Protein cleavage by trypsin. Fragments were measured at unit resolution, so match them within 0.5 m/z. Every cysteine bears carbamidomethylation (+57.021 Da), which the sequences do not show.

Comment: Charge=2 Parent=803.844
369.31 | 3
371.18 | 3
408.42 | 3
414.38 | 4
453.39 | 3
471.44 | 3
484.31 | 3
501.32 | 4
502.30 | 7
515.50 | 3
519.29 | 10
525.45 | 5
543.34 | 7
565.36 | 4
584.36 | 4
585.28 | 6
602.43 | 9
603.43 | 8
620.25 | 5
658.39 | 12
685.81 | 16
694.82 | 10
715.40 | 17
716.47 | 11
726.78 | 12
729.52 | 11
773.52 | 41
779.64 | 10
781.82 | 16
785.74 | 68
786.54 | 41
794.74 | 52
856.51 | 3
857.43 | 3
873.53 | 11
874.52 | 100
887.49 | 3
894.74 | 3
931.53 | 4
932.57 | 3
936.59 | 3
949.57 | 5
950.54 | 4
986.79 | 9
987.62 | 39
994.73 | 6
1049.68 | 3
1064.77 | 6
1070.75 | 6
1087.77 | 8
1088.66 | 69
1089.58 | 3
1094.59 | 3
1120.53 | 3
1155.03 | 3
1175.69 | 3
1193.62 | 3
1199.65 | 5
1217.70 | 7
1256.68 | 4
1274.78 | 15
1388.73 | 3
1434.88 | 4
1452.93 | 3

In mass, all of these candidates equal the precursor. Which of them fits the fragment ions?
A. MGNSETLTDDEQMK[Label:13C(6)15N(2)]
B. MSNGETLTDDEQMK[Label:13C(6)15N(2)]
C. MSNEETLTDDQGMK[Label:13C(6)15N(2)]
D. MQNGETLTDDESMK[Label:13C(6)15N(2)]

Option B. b and y ion matches: 14 for A, 17 for B, 5 for C and 2 for D.

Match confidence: 99%
Fragment annotation: [(874.52, "y7"), (1088.66, "y9"), (794.74, "precursor-H2O^2"), (773.52, "y6"), (987.62, "y8"), (715.40, "b7-H2O"), (1274.78, "y11"), (658.39, "y5"), (729.52, "y13-H2O^2"), (694.82, "y12^2"), (519.29, "b5"), (602.43, "b6-H2O"), (1217.70, "y10"), (502.30, "b5-NH3"), (543.34, "y4"), (949.57, "b9"), (525.45, "y4-H2O"), (620.25, "b6"), (1199.65, "y10-H2O"), (1256.68, "y11-H2O"), (501.32, "b5-H2O"), (414.38, "y3"), (931.53, "b9-H2O"), (1388.73, "y12"), (1193.62, "b11"), (1089.58, "y9 isotope"), (856.51, "y7-H2O"), (1175.69, "b11-H2O")]